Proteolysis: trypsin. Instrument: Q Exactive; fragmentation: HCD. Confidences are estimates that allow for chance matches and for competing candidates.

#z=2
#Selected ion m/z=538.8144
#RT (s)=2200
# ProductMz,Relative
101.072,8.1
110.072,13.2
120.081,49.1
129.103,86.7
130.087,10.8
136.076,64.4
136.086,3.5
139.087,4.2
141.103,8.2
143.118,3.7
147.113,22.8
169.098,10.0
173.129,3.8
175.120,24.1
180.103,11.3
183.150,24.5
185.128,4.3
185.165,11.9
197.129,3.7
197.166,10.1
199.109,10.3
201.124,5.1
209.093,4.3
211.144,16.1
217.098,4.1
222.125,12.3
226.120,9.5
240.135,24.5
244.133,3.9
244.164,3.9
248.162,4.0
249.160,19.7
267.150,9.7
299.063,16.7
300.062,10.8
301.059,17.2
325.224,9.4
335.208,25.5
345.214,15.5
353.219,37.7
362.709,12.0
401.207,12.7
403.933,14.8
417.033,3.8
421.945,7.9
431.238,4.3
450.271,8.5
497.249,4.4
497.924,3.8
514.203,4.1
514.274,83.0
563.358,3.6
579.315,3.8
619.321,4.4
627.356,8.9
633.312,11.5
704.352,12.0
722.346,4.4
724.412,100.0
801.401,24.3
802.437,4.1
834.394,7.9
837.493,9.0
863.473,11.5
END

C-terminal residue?
R (arginine).

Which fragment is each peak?
ion	m/z
y1 +R	175.120
y4 +PNQ	514.274
y5 +L	627.356
y6 +P	724.412
y6(2+)	362.709
y7 +L	837.493
b2 +[Gln->pyro-Glu]-QK	240.135
b3 +L	353.219
b4 +P	450.271
b5 +L	563.358
y4-NH3	497.249
b2-H2O	222.125
b3-H2O	335.208
a3	325.224
imm Q	101.072

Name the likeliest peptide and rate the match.
1) [Gln->pyro-Glu]-QKLPLPNQR (99%)

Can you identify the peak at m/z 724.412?
The annotation at m/z 724.412 is y6, which stands for the last 6 residues (PLPNQR), charge 1+.

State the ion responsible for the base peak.
The ion observed at m/z 724.412 is y6. It represents the last 6 residues (PLPNQR), charge 1+.

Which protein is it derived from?
BCL-6 corepressor-like protein 1 (BCORL1, Q5H9F3), residues 631 to 639.

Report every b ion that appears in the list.
b2, b3, b4 and b5.